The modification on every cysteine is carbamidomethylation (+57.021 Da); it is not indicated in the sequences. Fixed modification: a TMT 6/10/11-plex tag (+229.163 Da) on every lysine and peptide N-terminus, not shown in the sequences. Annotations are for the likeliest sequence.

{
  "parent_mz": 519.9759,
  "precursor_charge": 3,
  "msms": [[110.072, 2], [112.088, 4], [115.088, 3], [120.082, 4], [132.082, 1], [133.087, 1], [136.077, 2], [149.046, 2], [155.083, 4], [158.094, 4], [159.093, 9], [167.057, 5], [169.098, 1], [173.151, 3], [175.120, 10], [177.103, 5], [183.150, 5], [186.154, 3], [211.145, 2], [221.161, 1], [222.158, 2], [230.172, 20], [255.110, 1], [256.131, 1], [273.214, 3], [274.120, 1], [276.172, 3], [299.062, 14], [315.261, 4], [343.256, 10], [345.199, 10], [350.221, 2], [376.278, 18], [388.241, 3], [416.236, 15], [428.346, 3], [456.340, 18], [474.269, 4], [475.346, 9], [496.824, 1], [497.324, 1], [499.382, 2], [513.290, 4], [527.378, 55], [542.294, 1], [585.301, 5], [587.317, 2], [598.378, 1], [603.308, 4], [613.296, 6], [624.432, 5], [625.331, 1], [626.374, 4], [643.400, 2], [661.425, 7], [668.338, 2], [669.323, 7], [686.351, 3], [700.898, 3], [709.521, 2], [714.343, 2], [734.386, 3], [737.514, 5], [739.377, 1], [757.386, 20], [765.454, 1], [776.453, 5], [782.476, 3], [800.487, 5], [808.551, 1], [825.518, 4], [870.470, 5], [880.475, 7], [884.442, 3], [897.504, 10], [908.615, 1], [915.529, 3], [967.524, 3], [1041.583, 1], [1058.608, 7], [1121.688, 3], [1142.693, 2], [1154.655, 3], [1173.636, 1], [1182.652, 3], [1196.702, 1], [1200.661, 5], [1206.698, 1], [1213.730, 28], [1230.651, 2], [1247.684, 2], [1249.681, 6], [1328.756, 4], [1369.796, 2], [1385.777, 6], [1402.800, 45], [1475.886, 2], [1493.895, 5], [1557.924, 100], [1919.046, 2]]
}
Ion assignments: 376.278 -> y(1)+; 475.346 -> y(2)+; 661.425 -> y(3)+; 776.453 -> y(4)+; 1142.693 -> y(7)+; 1213.730 -> y(8)+; 345.199 -> b(1)+; 416.236 -> b(2)+; 513.290 -> b(3)+; 626.374 -> b(4)+; 782.476 -> b(5)+; 897.504 -> b(6)+; 542.294 -> b(7)++; 1182.652 -> b(8)+; 915.529 -> y(5)-NH3+; 1196.702 -> y(8)-NH3+; 765.454 -> b(5)-NH3+; 880.475 -> b(6)-NH3+; 388.241 -> a(2)+; 598.378 -> a(4)+; 1154.655 -> a(8)+; 1557.924 -> prec+; 112.088 -> imm. R-NH3; 159.093 -> imm. W; 230.172 -> cleaved tag
Sequence: DAPIRDWVK [0.99]
Modified residues: only the fixed ones
Formula: C66[13C]8H118N16[15N]2O18
Theoretical neutral mass: 1556.9081 Da
Precursor error: -1.4 ppm
Share of listed intensity explained: 43%
Backbone bonds with an ion: 8 of 8
Protein match: Isocitrate dehydrogenase [NADP] (icd2, Q0JZW1)
Residues: 466-474
Organism: Cupriavidus necator
Measured neutral mass: 1556.906 Da
Order not fixed by the main ion series: none

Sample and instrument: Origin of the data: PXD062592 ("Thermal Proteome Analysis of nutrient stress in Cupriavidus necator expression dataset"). The sample material stems from Cupriavidus necator H16. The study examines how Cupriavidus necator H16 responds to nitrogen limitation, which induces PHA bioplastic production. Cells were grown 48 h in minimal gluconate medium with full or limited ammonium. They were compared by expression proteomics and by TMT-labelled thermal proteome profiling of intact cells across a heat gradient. Cells lysed in urea or heated over a 30–100 °C gradient then lysed; tryptic digestion, TMT-10plex labelling for thermal profiling; nano-LC C18, 300 min gradient; Q Exactive positive mode, top-12 DDA HCD; MaxQuant search. Sample conditions: strain: H16; material: cells. Digest: trypsin. The measurements were made on Q Exactive. Where isotope peaks gave a fragment's charge, it was converted to its singly charged m/z.